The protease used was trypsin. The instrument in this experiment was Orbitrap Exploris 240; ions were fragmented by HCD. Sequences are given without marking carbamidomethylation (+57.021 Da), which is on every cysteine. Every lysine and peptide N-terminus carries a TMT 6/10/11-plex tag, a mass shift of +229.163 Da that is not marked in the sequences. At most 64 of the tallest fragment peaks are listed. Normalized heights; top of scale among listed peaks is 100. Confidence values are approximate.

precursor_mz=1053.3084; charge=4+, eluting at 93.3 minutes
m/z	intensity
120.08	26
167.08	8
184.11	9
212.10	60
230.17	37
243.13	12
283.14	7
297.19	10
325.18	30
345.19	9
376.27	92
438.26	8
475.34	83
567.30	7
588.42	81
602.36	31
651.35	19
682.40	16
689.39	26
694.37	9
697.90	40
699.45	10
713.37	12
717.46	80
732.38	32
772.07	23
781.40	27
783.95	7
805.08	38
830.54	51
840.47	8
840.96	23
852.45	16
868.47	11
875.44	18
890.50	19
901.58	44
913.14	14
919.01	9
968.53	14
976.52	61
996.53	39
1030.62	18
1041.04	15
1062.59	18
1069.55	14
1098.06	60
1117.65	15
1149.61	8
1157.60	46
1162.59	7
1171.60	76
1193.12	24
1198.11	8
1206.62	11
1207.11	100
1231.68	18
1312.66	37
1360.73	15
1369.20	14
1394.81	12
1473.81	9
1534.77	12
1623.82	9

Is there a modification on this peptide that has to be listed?
None.

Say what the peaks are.
immonium F 120.08 | int PN-CO 184.11 | int PN 212.10 | intact tag 230.17 | int LE 243.13 | int APN 283.14 | int PNI 325.18 | b1 345.19 | y1 376.27 | int PNIL 438.26 | y2 475.34 | int PNILE 567.30 | y3 588.42 | b12^3 651.35 | b6-NH3^2 689.39 | b13^3 694.37 | b6^2 697.90 | y4-H2O 699.45 | b14^3 713.37 | y4 717.46 | b15^3 732.38 | b16^3 781.40 | b8^2 783.95 | b17^3 805.08 | y5 830.54 | b9^2 840.96 | b19^3 875.44 | b10^2 890.50 | y6 901.58 | b20^3 913.14 | b11^2 919.01 | b12^2 976.52 | y7 1030.62 | b13^2 1041.04 | b14^2 1069.55 | b15^2 1098.06 | y8 1117.65 | b16-H2O^2 1162.59 | b16^2 1171.60 | b17-H2O^2 1198.11 | b17^2 1207.11 | y9 1231.68 | b19^2 1312.66 | y10 1360.73 | b20^2 1369.20 | y11 1473.81

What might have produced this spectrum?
{"DKYGKDATNVGDEGGFAPNILENSEALELVK": "99%"}

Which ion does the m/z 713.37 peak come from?
That peak, m/z 713.37, is b14^3: the first 14 residues (DKYGKDATNVGDEG), charge 3+.

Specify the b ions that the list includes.
b1, b6, b8, b9, b10, b11, b12, b13, b14, b15, b16, b17, b19 and b20.